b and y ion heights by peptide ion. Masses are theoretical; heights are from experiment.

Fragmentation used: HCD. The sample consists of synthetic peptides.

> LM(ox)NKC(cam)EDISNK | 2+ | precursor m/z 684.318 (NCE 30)
mass=147.113, height=15 <y1>
mass=261.127, height=25 <b2>
mass=261.156, height=27 <y2>
mass=348.188, height=58 <y3>
mass=461.272, height=27 <y4>
mass=497.237, height=6 <y8++>
mass=503.265, height=17 <b4>
mass=554.259, height=32 <y9++>
mass=576.299, height=13 <y5>
mass=627.776, height=62 <y10++>
mass=705.341, height=16 <y6>
mass=792.338, height=8 <b6>
mass=865.372, height=61 <y7>
mass=907.365, height=16 <b7>
mass=993.467, height=6 <y8>
mass=1020.449, height=12 <b8>
mass=1107.510, height=100 <y9>

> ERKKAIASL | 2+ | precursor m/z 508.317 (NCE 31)
mass=132.102, height=19 <y1>
mass=219.134, height=66 <y2>
mass=286.151, height=7 <b2>
mass=290.171, height=12 <y3>
mass=307.193, height=8 <b5++>
mass=363.735, height=43 <b6++>
mass=399.253, height=100 <b7++>
mass=414.246, height=7 <b3>
mass=442.769, height=77 <b8++>
mass=443.795, height=20 <y8++>
mass=542.341, height=14 <b4>
mass=613.378, height=31 <b5>
mass=726.462, height=57 <b6>
mass=730.482, height=4 <y7>
mass=797.499, height=52 <b7>
mass=884.531, height=7 <b8>

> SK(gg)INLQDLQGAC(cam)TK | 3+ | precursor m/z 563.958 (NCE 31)
mass=147.113, height=10 <y1>
mass=248.160, height=9 <y2>
mass=330.177, height=18 <b2>
mass=335.698, height=8 <b5++>
mass=399.727, height=7 <b6++>
mass=408.191, height=17 <y3>
mass=443.261, height=19 <b3>
mass=457.241, height=10 <b7++>
mass=479.228, height=11 <y4>
mass=536.250, height=100 <y5>
mass=557.304, height=31 <b4>
mass=664.308, height=49 <y6>
mass=670.388, height=26 <b5>
mass=777.392, height=15 <y7>
mass=798.447, height=7 <b6>
mass=892.419, height=39 <y8>
mass=913.474, height=33 <b7>
mass=1020.478, height=8 <y9>

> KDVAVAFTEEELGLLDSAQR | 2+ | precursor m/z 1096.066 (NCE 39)
mass=175.119, height=29 <y1>
mass=244.129, height=41 <b2>
mass=303.178, height=5 <y2>
mass=343.198, height=26 <b3>
mass=374.215, height=6 <y3>
mass=414.235, height=31 <b4>
mass=461.247, height=100 <y4>
mass=513.303, height=14 <b5>
mass=576.274, height=11 <y5>
mass=584.340, height=7 <b6>
mass=689.358, height=7 <y6>
mass=731.409, height=3 <b7>
mass=802.442, height=5 <y7>
mass=859.463, height=18 <y8>
mass=972.547, height=16 <y9>
mass=1101.590, height=13 <y10>
mass=1230.632, height=11 <y11>
mass=1359.675, height=5 <y12>
mass=1460.723, height=7 <y13>
mass=1607.791, height=3 <y14>

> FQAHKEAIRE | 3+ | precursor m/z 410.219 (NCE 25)
mass=276.134, height=15 <b2>
mass=304.162, height=2 <y2>
mass=306.666, height=2 <b5++>
mass=347.171, height=1 <b3>
mass=371.188, height=3 <b6++>
mass=373.214, height=10 <y6++>
mass=406.706, height=1 <b7++>
mass=417.246, height=4 <y3>
mass=441.743, height=21 <y7++>
mass=477.262, height=100 <y8++>
mass=484.230, height=3 <b4>
mass=488.283, height=15 <y4>
mass=541.291, height=46 <y9++>
mass=617.325, height=23 <y5>
mass=745.420, height=16 <y6>
mass=882.479, height=2 <y7>

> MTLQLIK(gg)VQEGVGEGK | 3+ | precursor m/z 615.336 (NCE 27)
mass=147.113, height=17 <y1>
mass=204.134, height=38 <y2>
mass=233.095, height=62 <b2>
mass=333.177, height=14 <y3>
mass=346.180, height=9 <b3>
mass=390.198, height=66 <y4>
mass=451.733, height=10 <y9++>
mass=474.238, height=36 <b4>
mass=489.267, height=23 <y5>
mass=546.288, height=85 <y6>
mass=572.801, height=84 <y10++>
mass=587.322, height=61 <b5>
mass=629.344, height=95 <y11++>
mass=675.331, height=100 <y7>
mass=685.886, height=75 <y12++>
mass=700.406, height=37 <b6>
mass=749.915, height=45 <y13++>
mass=803.389, height=94 <y8>
mass=806.457, height=84 <y14++>
mass=856.981, height=62 <y15++>
mass=902.458, height=97 <y9>
mass=942.544, height=19 <b7>
mass=1144.596, height=52 <y10>
mass=1257.680, height=21 <y11>
mass=1370.764, height=17 <y12>

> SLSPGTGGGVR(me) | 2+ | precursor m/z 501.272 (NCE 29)
mass=189.135, height=3 <y1>
mass=201.123, height=35 <b2>
mass=288.155, height=14 <b3>
mass=357.698, height=100 <y8++>
mass=401.214, height=46 <y9++>
mass=402.246, height=4 <y4>
mass=459.267, height=15 <y5>
mass=560.315, height=17 <y6>
mass=617.337, height=27 <y7>
mass=714.389, height=64 <y8>
mass=801.421, height=31 <y9>

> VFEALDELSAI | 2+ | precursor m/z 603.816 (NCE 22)
mass=132.102, height=100 <y1>
mass=203.139, height=74 <y2>
mass=247.144, height=37 <b2>
mass=290.171, height=34 <y3>
mass=376.187, height=18 <b3>
mass=403.255, height=13 <y4>
mass=447.224, height=13 <b4>
mass=532.298, height=22 <y5>
mass=560.308, height=27 <b5>
mass=647.325, height=13 <y6>
mass=675.335, height=13 <b6>
mass=804.377, height=38 <b7>
mass=917.461, height=26 <b8>
mass=1004.494, height=22 <b9>

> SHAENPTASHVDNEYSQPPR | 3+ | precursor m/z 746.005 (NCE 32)
mass=175.119, height=7 <y1>
mass=225.098, height=100 <b2>
mass=296.135, height=36 <b3>
mass=369.224, height=30 <y3>
mass=425.178, height=8 <b4>
mass=497.283, height=6 <y4>
mass=516.728, height=10 <b10++>
mass=539.221, height=12 <b5>
mass=584.315, height=11 <y5>
mass=671.313, height=19 <y11++>
mass=714.829, height=6 <y12++>
mass=747.378, height=19 <y6>
mass=808.358, height=12 <b8>
mass=849.398, height=38 <y15++>
mass=876.421, height=8 <y7>
mass=895.390, height=12 <b9>
mass=906.419, height=11 <y16++>
mass=970.940, height=8 <y17++>
mass=990.464, height=32 <y8>
mass=1006.459, height=33 <y18++>
mass=1105.491, height=38 <y9>
mass=1204.559, height=30 <y10>
mass=1341.618, height=8 <y11>
mass=1428.650, height=8 <y12>

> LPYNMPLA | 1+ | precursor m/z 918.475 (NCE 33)
mass=211.144, height=71 <b2>
mass=300.192, height=96 <y3>
mass=374.207, height=22 <b3>
mass=431.232, height=22 <y4>
mass=488.250, height=100 <b4>
mass=619.291, height=78 <b5>
mass=716.344, height=10 <b6>
mass=805.391, height=15 <y7>

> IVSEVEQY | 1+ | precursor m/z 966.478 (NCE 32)
mass=182.081, height=23 <y1>
mass=213.160, height=77 <b2>
mass=300.192, height=30 <b3>
mass=310.140, height=28 <y2>
mass=429.234, height=100 <b4>
mass=439.182, height=6 <y3>
mass=528.303, height=23 <b5>
mass=538.251, height=4 <y4>
mass=657.345, height=13 <b6>
mass=785.404, height=3 <b7>

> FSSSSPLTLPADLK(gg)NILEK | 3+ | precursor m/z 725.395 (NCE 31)
mass=147.113, height=11 <y1>
mass=235.108, height=50 <b2>
mass=276.155, height=14 <y2>
mass=322.140, height=4 <b3>
mass=389.239, height=13 <y3>
mass=409.172, height=2 <b4>
mass=429.756, height=2 <y6++>
mass=486.298, height=6 <y7++>
mass=496.204, height=4 <b5>
mass=502.324, height=4 <y4>
mass=543.811, height=4 <y8++>
mass=593.257, height=1 <b6>
mass=616.366, height=15 <y5>
mass=627.856, height=99 <y10++>
mass=684.398, height=16 <y11++>
mass=706.341, height=2 <b7>
mass=734.922, height=6 <y12++>
mass=791.464, height=3 <y13++>
mass=807.388, height=3 <b8>
mass=839.991, height=55 <y14++>
mass=858.504, height=12 <y6>
mass=883.507, height=11 <y15++>
mass=920.472, height=3 <b9>
mass=927.023, height=4 <y16++>
mass=970.539, height=11 <y17++>
mass=1014.055, height=7 <y18++>
mass=1014.536, height=7 <b18++>
mass=1086.615, height=9 <y8>
mass=1157.652, height=7 <y9>
mass=1254.705, height=100 <y10>
mass=1367.789, height=11 <y11>
mass=1468.837, height=8 <y12>
mass=1581.921, height=1 <y13>

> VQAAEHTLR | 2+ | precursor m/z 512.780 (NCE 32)
mass=175.119, height=8 <y1>
mass=228.134, height=33 <b2>
mass=263.658, height=3 <y4++>
mass=288.203, height=2 <y2>
mass=299.171, height=12 <b3>
mass=363.698, height=4 <y6++>
mass=389.251, height=6 <y3>
mass=399.217, height=15 <y7++>
mass=463.246, height=10 <y8++>
mass=526.310, height=18 <y4>
mass=636.310, height=1 <b6>
mass=655.352, height=14 <y5>
mass=726.389, height=29 <y6>
mass=797.426, height=100 <y7>
mass=925.485, height=6 <y8>